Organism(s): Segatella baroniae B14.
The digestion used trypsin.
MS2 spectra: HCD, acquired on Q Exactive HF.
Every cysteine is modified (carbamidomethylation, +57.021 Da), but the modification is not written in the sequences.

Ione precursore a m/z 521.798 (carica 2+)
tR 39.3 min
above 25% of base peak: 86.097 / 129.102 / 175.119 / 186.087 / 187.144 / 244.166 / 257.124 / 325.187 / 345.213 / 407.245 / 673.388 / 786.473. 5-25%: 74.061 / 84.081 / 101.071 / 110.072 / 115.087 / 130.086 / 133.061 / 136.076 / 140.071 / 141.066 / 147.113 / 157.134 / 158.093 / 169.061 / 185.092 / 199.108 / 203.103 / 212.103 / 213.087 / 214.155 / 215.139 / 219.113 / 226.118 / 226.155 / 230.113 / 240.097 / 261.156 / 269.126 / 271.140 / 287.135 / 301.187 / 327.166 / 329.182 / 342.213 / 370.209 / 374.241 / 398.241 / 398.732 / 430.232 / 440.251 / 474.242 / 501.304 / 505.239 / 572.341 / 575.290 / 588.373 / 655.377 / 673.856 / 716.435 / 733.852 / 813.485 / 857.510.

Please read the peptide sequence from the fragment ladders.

The precursor at m/z 521.798, charge 2+, has a neutral mass of 1041.581 Da.

y ladder as read from the C-terminus, with water plus a proton (19.018) as the base:
y1 147.113: +128.095 = K
y2 244.166: +97.053 = P
y3 345.213: +101.047 = T
y 501.304: +156.091 = a gap that could be R, or G + V
y 572.341: +71.037 = A
y 673.388: +101.047 = T
y 786.473: +113.085 = L/I
y 857.510: +71.037 = A
MH+ exceeds the last y ion by 185.08, corresponding to a gap that could be A + N, or G + Q

b series, reading in from the N-terminus, initial value a proton (1.007):
b2 186.087: +185.080 = a gap that could be A + N, or G + Q
b3 257.124: +71.037 = A
b4 370.209: +113.085 = L/I

These singly charged ions give only part of the sequence: (185.080 Da)ALTA(156.091 Da)TPK. Each L may be isoleucine.

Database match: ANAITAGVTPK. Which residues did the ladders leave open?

185.080 Da is AN, whose residues add up to 185.080.
156.091 Da is GV, whose residues add up to 156.090.
Total: 1041.582 Da calculated, 1041.581 Da from the precursor.

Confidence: 99%
What each peak is: y1+ = 147.113 | y2+ = 244.166 | y3+ = 345.213 | y5+ = 501.304 | y6+ = 572.341 | y7+ = 673.388 | y8+ = 786.473 | y9+ = 857.510 | b2+ = 186.087 | b3+ = 257.124 | b4+ = 370.209 | y1-H2O+ = 129.102 | y1-NH3+ = 130.086 | y2-H2O+ = 226.155 | y7-H2O+ = 655.377 | b2-NH3+ = 169.061 | b3-NH3+ = 240.097 | a2+ = 158.093 | a4+ = 342.213 | int(IT-CO) = 187.144 | int(TP) = 199.108 | int(TAG-H2O) = 212.103 | int(IT) = 215.139 | int(TAG) = 230.113 | int(TAGV) = 329.182 | immonium T = 74.061 | immonium K-NH3 = 84.081 | immonium L/I = 86.097